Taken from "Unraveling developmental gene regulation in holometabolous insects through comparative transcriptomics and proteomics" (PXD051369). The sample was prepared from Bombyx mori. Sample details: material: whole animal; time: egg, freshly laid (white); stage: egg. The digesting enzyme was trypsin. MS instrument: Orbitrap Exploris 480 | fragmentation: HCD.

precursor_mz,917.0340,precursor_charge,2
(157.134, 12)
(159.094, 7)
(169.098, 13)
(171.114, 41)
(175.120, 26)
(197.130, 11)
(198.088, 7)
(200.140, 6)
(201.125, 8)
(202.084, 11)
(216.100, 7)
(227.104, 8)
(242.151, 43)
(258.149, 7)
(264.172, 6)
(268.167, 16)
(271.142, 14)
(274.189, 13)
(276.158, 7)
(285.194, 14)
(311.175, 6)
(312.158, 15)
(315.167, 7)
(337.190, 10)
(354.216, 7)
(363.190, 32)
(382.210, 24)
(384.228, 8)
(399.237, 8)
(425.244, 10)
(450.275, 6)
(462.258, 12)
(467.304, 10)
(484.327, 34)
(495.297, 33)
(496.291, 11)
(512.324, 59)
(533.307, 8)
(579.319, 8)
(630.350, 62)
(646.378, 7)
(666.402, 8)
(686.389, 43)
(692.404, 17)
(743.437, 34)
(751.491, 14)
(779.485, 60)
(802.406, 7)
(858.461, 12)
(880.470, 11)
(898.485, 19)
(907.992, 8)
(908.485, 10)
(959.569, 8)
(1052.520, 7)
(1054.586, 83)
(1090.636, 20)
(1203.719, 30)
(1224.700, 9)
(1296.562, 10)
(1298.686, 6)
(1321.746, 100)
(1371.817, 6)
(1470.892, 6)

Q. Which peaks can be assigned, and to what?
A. 169.098: b_2-NH3; 171.114: int. GI; 197.130: int. PV; 258.149: y_2-H2O; 268.167: b_3-NH3; 271.142: int. GVN; 276.158: y_2; 285.194: b_3; 312.158: int. PVD; 363.190: y_3; 382.210: b_4-NH3; 384.228: int. GVNL; 399.237: b_4; 425.244: int. IPVD; 462.258: y_4; 484.327: a_5; 495.297: b_5-NH3; 512.324: b_5; 579.319: int. PGIPVD; 630.350: y_6; 666.402: b_7; 743.437: y_7; 751.491: a_8; 779.485: b_8; 858.461: y_8; 1054.586: y_10; 1090.636: b_11; 1203.719: b_12; 1224.700: y_12; 1321.746: y_13; 1371.817: b_14; 1470.892: b_15

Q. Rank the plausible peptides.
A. KGVNLPGIPVDLPAVSEK
Estimated confidence: 0.99
Competing matches: n/a